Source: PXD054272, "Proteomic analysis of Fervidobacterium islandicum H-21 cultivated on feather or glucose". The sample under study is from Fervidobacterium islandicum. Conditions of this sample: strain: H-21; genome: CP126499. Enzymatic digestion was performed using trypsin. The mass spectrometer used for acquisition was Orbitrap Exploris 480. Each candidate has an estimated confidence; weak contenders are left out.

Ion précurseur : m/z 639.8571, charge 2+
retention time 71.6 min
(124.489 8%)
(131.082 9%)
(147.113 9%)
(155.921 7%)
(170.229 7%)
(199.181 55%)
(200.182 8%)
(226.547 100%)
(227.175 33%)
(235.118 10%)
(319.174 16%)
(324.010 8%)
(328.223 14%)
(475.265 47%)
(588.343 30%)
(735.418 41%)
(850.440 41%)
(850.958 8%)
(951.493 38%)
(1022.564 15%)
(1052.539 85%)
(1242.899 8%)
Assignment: LLTTDFIGVSGR (high, 99%)
Mods: none | Monoisotopic mass: 1277.6980 Da | Error: +1.3 ppm | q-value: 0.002 | Protein's organism: Fervidobacterium islandicum | Precursor neutral mass: 1277.700 Da | Specificity: one end was not made by the enzyme
Assignments:
199.181,a2
200.182,a2 isotope
227.175,b2
319.174,y3
328.223,b3
475.265,y5
588.343,y6
735.418,y7
850.440,y8
951.493,y9
1052.539,y10